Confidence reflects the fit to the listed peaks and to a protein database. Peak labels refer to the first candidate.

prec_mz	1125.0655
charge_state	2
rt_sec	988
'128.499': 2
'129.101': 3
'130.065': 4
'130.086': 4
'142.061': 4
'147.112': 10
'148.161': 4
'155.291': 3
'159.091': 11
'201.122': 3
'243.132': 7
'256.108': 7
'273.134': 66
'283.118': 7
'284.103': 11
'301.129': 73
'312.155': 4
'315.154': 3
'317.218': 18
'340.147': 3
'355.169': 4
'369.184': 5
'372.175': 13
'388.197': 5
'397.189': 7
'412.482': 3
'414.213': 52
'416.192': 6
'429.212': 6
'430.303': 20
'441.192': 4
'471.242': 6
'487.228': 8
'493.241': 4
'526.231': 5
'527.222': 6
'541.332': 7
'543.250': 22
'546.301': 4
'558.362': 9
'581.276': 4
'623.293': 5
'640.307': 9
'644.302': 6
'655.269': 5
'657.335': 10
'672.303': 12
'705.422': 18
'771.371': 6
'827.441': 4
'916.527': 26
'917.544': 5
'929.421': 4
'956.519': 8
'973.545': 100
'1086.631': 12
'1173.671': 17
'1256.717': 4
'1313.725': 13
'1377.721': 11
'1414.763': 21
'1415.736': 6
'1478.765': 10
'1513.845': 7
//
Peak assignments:
ion	m/z
y1 +K	147.112
y3 +GL	317.218
y4 +L	430.303
y5 +Q	558.362
y6 +F	705.422
y8 +PN	916.527
y9 +G	973.545
y10 +I	1086.631
y11 +S	1173.671
y13 +GM(ox)	1377.721
y14 +T	1478.765
b2 +NW	301.129
b3 +I	414.213
b4 +E	543.250
b5 +E	672.303
b6 +V	771.371
b8 +TG	929.421
y1-18	129.101
y1-17	130.086
y5-17	541.332
y9-17	956.519
y13-64	1313.725
y14-64	1414.763
b2-18	283.118
b2-17	284.103
b3-17	397.189
b4-17	526.231
b5-17	655.269
a2	273.134
a5	644.302
internal-VT	201.122
internal-IE	243.132
internal-IEE	372.175
internal-GPNF	416.192
internal-WIE	429.212
internal-IEEV	471.242
internal-PNFQ	487.228
internal-PNFQLG	657.335
imm W	159.091
Sequence: NWIEEVTGM(ox)SIGPNFQLGLK 0.99
Chemical formula: C101H157N25O31S | Theoretical neutral mass: 2248.1198 Da | Bond coverage: 16 of 19 | Measured neutral mass: 2248.116 Da

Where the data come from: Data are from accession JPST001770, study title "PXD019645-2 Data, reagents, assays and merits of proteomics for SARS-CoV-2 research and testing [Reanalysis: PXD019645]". Digestion: trypsin. Data were collected on Orbitrap Fusion Lumos.